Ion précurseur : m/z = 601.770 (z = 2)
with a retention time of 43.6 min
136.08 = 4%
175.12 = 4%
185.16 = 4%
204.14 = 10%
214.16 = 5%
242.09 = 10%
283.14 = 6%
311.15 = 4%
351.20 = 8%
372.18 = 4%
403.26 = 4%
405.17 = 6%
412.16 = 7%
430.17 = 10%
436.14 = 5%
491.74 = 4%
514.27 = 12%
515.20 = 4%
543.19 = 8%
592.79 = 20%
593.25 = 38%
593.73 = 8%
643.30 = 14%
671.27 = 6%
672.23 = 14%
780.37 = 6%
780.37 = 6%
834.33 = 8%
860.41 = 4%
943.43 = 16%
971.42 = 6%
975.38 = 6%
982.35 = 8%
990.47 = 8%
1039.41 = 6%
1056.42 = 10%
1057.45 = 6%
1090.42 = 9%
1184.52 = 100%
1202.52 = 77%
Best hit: QMYHEYFGK
Confidence in the match: 0.99
Modifications: none
Monoisotopic mass: 1201.5226 Da
Intensity explained: 43%
Bonds covered: 6 of 8
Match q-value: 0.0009
Observed mass: 1201.525 Da
Order not shown by the fragments: Q1-M2, H4-E5
Peak labels:
136.08 = 4% immonium Y
175.12 = 4% ?
185.16 = 4% ?
204.14 = 10% y2+
214.16 = 5% ?
242.09 = 10% b2-H2O+
283.14 = 6% ?
311.15 = 4% ?
351.20 = 8% y3+
372.18 = 4% ?
403.26 = 4% ?
405.17 = 6% ?
412.16 = 7% ?
430.17 = 10% int YHE
436.14 = 5% ?
491.74 = 4% ?
514.27 = 12% y4+
515.20 = 4% ?
543.19 = 8% ?
592.79 = 20% ?
593.25 = 38% parent-NH3++
593.73 = 8% ?
643.30 = 14% ?
671.27 = 6% ?
672.23 = 14% ?
780.37 = 6% y6+
780.37 = 6% ?
834.33 = 8% b6-H2O+
860.41 = 4% ?
943.43 = 16% y7+
971.42 = 6% ?
975.38 = 6% ?
982.35 = 8% ?
990.47 = 8% ?
1039.41 = 6% ?
1056.42 = 10% b8+
1057.45 = 6% y8-NH3+
1090.42 = 9% ?
1184.52 = 100% ?
1202.52 = 77% parent+

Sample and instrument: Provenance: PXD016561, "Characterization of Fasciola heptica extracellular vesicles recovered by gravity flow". Sample source (organism): Fasciola hepatica. enzyme=trypsin.